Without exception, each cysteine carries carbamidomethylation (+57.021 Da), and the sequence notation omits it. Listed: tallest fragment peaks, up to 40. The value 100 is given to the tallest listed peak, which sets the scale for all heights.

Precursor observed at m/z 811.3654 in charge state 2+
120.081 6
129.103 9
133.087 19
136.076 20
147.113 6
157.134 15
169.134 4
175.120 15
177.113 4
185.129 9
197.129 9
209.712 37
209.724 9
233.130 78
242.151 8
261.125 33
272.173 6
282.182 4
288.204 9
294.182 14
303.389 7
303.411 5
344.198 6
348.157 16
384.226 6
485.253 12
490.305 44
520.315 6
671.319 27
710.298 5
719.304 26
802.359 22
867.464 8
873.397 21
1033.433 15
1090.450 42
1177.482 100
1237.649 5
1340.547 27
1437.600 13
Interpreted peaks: imm(F) 120.081, imm(Y) 136.076, a2 157.134, y1 175.120, b2 185.129, internal-PY-28 233.130, internal-PY 261.125, b3 282.182, internal-PYS 348.157, y3 485.253, y5 671.319, y12-18^2+ 710.298, y12^2+ 719.304, y6 802.359, y7 873.397, y8 1033.433, y9 1090.450, y10 1177.482, y11 1340.547, y12 1437.600
Match: LAPYSGCAMGEYFR (confident, 99%)
Chemical formula: C72H104N18O21S2
Calculated monoisotopic mass: 1620.7065 Da
Precursor error: +6.0 ppm
Explained intensity: 69%
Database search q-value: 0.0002
Protein match: ATP synthase subunit alpha, mitochondrial (blw, P35381)
Position in protein: 287-300
Termini: one end was not made by the enzyme
Residues the ladder does not order: L1-A2, G10-E11, Y12-F13

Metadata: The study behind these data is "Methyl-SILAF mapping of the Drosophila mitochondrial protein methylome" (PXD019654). The specimen is from Drosophila melanogaster. enzyme=trypsin. Fragmentation used: HCD.